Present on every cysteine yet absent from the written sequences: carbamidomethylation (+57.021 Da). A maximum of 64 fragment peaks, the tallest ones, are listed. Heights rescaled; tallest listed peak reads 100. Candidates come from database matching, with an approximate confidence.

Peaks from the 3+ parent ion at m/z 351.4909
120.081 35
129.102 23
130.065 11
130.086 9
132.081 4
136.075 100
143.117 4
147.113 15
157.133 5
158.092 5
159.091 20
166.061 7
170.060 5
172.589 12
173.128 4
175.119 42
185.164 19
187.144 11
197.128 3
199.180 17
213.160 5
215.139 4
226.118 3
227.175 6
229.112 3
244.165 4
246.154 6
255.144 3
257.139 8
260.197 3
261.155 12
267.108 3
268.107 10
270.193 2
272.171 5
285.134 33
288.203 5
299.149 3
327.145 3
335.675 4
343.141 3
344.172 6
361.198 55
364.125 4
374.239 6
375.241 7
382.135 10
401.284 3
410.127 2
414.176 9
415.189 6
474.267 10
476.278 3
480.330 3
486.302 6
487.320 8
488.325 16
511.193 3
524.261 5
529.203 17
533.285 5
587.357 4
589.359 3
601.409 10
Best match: FHEDYWR
P(correct): 95%
Molecular formula: C50H61N13O13 | Calculated monoisotopic mass: 1051.4512 Da | Bond coverage: 5 of 6 | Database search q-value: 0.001 | Observed mass: 1051.451 Da | Residues whose order the peaks leave open: F1-H2
Ion assignments:
immonium F: 120.081
immonium Y: 136.075
y1-17: 158.092
immonium W: 159.091
y2-17^2: 172.589
y1: 175.119
a2: 257.139
int HE: 267.108
b2: 285.134
y2-17: 344.172
y2: 361.198
int HED-18: 364.125
int HED: 382.135
b3: 414.176
b4-18: 511.193
y3: 524.261
b4: 529.203

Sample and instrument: The enzyme used for digestion was trypsin. Instrument = Q Exactive HF; fragmentation = HCD.